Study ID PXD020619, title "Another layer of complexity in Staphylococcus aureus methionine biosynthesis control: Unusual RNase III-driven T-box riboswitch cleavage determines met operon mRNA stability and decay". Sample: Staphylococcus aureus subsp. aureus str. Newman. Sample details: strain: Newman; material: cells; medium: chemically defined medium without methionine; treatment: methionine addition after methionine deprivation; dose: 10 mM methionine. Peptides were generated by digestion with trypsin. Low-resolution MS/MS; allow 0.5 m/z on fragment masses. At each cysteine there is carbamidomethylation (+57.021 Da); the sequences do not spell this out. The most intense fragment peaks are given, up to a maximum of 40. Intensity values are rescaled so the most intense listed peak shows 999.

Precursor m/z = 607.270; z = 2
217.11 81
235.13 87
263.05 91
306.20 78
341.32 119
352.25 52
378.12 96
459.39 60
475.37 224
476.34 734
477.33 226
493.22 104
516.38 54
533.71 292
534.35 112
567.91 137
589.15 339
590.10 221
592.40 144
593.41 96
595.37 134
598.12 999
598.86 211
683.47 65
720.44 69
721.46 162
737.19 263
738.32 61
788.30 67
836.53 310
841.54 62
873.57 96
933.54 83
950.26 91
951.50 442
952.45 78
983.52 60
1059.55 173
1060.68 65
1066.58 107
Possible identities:
  FDDDEDK(+8)WK(+8), confident, 99%
Modified residues: a heavy SILAC label on K7 and a heavy SILAC label on K9
Chemical formula: C41[13C]12H72N8[15N]4O20
Calculated monoisotopic mass: 1212.5270 Da
Matched intensity: 67%
Backbone bonds with an ion: 8 of 8
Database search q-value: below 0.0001
Protein match: Putative phosphoesterase NWMN_0885 (NWMN_0885, A6QFM5)
Location: 153-161
Measured neutral mass: 1212.525 Da
What each peak is:
a2	235.13
b2	263.05
y2	341.32
y5-H2O 2+	352.25
b3	378.12
y3-H2O	459.39
y7 2+	476.34
b4	493.22
y8 2+	533.71
y4	592.40
parent-H2O 2+	598.12
y5	721.46
b6	737.19
b6 13C	738.32
y6	836.53
b7	873.57
y7-H2O	933.54
y7	951.50
y7 13C	952.45
b8	1059.55
b8 13C	1060.68
y8	1066.58